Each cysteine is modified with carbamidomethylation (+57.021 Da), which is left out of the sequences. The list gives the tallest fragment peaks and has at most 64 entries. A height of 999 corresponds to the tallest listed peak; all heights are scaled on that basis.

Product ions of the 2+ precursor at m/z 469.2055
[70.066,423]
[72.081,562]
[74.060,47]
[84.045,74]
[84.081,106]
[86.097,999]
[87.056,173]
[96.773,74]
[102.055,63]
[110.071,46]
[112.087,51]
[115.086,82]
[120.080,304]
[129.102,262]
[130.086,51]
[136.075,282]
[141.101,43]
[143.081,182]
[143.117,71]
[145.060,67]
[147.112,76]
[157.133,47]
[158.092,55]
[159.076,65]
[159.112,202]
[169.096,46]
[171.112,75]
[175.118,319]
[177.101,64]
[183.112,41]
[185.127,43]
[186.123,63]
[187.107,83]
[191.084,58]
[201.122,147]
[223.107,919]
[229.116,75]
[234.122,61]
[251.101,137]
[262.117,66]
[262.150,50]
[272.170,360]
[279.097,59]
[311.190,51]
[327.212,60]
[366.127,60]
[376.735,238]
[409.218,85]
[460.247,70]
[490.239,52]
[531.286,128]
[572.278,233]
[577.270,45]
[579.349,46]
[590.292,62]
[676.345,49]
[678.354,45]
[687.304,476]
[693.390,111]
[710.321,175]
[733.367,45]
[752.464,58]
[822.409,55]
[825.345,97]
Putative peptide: SYDYFSR 99%
Modified residues: none | Molecular formula: C43H56N10O14 | Share of listed intensity explained: 32% | Precursor neutral mass: 936.396 Da
Identified fragments:
[70.066,423] = n/a
[72.081,562] = n/a
[74.060,47] = n/a
[84.045,74] = n/a
[84.081,106] = n/a
[86.097,999] = n/a
[87.056,173] = n/a
[96.773,74] = n/a
[102.055,63] = n/a
[110.071,46] = n/a
[112.087,51] = immonium R-NH3
[115.086,82] = n/a
[120.080,304] = immonium F
[129.102,262] = n/a
[130.086,51] = n/a
[136.075,282] = immonium Y
[141.101,43] = n/a
[143.081,182] = n/a
[143.117,71] = n/a
[145.060,67] = n/a
[147.112,76] = n/a
[157.133,47] = n/a
[158.092,55] = y1-NH3
[159.076,65] = n/a
[159.112,202] = n/a
[169.096,46] = n/a
[171.112,75] = n/a
[175.118,319] = y1
[177.101,64] = n/a
[183.112,41] = n/a
[185.127,43] = n/a
[186.123,63] = n/a
[187.107,83] = n/a
[191.084,58] = n/a
[201.122,147] = n/a
[223.107,919] = a2
[229.116,75] = n/a
[234.122,61] = n/a
[251.101,137] = b2
[262.117,66] = n/a
[262.150,50] = y2
[272.170,360] = n/a
[279.097,59] = n/a
[311.190,51] = n/a
[327.212,60] = n/a
[366.127,60] = b3
[376.735,238] = n/a
[409.218,85] = y3
[460.247,70] = n/a
[490.239,52] = n/a
[531.286,128] = n/a
[572.278,233] = y4
[577.270,45] = n/a
[579.349,46] = n/a
[590.292,62] = n/a
[676.345,49] = n/a
[678.354,45] = n/a
[687.304,476] = y5
[693.390,111] = n/a
[710.321,175] = n/a
[733.367,45] = n/a
[752.464,58] = n/a
[822.409,55] = n/a
[825.345,97] = n/a

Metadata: The peptides come from proteins digested with trypsin. Peptides were fragmented with HCD and the spectra were recorded on Q Exactive.